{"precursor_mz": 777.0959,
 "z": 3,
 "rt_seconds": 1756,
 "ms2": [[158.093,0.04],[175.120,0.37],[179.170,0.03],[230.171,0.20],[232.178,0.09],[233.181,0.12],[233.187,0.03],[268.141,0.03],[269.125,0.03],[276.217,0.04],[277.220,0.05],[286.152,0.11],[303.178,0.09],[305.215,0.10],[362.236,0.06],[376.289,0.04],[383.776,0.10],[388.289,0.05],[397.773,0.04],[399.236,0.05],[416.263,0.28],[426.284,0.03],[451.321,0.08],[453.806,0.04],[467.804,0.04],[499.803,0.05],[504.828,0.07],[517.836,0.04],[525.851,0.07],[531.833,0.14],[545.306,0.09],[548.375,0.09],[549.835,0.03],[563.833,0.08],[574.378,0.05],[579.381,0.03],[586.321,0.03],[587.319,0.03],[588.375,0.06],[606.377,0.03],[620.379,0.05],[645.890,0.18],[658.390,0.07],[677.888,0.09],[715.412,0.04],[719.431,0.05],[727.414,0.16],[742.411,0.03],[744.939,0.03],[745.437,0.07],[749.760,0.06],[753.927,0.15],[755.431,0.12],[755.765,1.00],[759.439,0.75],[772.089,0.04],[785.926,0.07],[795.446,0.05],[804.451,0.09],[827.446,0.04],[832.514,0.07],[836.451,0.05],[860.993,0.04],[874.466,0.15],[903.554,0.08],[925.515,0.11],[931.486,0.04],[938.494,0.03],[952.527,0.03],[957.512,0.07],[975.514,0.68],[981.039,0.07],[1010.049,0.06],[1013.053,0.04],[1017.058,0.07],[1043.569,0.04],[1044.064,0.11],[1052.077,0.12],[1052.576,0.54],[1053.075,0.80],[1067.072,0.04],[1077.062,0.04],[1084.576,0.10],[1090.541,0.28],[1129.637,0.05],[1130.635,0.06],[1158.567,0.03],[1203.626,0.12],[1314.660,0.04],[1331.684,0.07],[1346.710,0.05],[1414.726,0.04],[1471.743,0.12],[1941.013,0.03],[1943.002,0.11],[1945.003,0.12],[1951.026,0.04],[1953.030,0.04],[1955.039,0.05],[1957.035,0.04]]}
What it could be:
  [TMTpro]-GK[TMTpro]GM[Oxidation]QIDTDTLEIQR (confident)
PTMs: a TMTpro tag on the N-terminus, a TMTpro tag on K2 and oxidation on M4
Calculated monoisotopic mass: 2328.2604 Da
Precursor mass error: +2.3 ppm
Bonds covered: 14 of 14
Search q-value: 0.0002
From protein: Nebulette (Nebl, B7ZCI2)
Protein positions: 459-473
Marked peaks: parent-CH4SO+++ (755.765); y6+ (759.439); y8+ (975.514); y1+ (175.120); y3+ (416.263); y9+ (1090.541); y7+ (874.466); y10+ (1203.626); y13-CH4SO+ (1471.743); y2-NH3+ (286.152); cleaved tag (305.215); b7++ (677.888); y2+ (303.178); y4+ (545.306); b5++ (563.833); y5+ (658.390); b12++ (957.512); y11+ (1331.684); b9++ (785.926); b1+ (362.236); b4++ (499.803); y3-NH3+ (399.236); b10++ (836.451); b6++ (620.379); y14-NH3+ (1951.026); y11-NH3+ (1314.660); y12-CH4SO+ (1414.726); y1-NH3+ (158.093); b10-H2O++ (827.446); b2++ (397.773); y6-NH3+ (742.411); b3++ (426.284)

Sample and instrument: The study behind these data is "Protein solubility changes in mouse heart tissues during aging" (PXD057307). The material is from Mus musculus. Sample details: material: heart tissue; fraction: 31. Digest: trypsin. Note that the data were acquired on Q Exactive HF with HCD fragmentation.